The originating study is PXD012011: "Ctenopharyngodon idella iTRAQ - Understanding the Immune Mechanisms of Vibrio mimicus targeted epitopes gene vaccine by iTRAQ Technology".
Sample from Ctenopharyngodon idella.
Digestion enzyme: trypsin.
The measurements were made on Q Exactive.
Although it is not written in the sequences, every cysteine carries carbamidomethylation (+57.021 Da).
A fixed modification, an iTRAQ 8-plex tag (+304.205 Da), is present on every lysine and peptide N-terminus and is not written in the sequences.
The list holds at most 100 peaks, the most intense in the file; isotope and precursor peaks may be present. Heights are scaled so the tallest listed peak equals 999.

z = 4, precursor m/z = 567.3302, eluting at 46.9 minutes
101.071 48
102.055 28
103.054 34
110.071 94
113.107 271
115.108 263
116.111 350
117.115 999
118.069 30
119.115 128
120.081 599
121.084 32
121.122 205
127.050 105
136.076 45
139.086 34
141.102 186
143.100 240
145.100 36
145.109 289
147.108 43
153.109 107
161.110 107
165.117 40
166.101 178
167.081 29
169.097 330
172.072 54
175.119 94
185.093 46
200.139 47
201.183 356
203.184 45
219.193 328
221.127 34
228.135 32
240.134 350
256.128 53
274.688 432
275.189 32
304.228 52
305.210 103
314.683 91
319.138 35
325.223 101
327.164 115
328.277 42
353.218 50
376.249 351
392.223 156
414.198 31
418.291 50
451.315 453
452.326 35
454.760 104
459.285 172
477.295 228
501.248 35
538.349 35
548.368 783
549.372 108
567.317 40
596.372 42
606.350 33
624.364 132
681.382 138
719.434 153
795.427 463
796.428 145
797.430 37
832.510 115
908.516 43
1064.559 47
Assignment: ATFGNLSSPAAIIGNPK
Match confidence: 0.99
Modifications: only the fixed ones
Theoretical neutral mass: 2265.2942 Da
Error: -1.1 ppm
Explained intensity: 67%
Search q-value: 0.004
Protein's organism: Ctenopharyngodon idella
Observed mass: 2265.292 Da
Peptide ends: one end was not made by the enzyme
Residues whose order the peaks leave open: S7-I12, G14-N15
Fragment assignments: 117.115 -> tag reporter, 548.368 -> y2, 795.427 -> b5, 451.315 -> y1, 274.688 -> y2^2+, 376.249 -> b1, 240.134 -> PAA internal, 116.111 -> tag reporter, 169.097 -> PA internal, 113.107 -> tag reporter, 115.108 -> tag reporter, 477.295 -> b2, 121.122 -> tag reporter, 141.102 -> PA-28 internal, 459.285 -> b2-18, 719.434 -> y4, 796.428 -> b5 isotope, 681.382 -> b4, 624.364 -> b3, 119.115 -> tag reporter, 832.510 -> y5, 327.164 -> SPAA internal, 549.372 -> y2 isotope, 305.210 -> intact tag, 172.072 -> GN internal, 256.128 -> SPA internal, 353.218 -> PAAI internal, 1064.559 -> b8-18, 200.139 -> NL-28 internal, 185.093 -> SP internal, 908.516 -> b6, 596.372 -> a3, 797.430 -> b5 2nd isotope, 319.138 -> FGN internal, 606.350 -> b3-18, 275.189 -> y2^2+ isotope, 228.135 -> NL internal, 167.081 -> SP-18 internal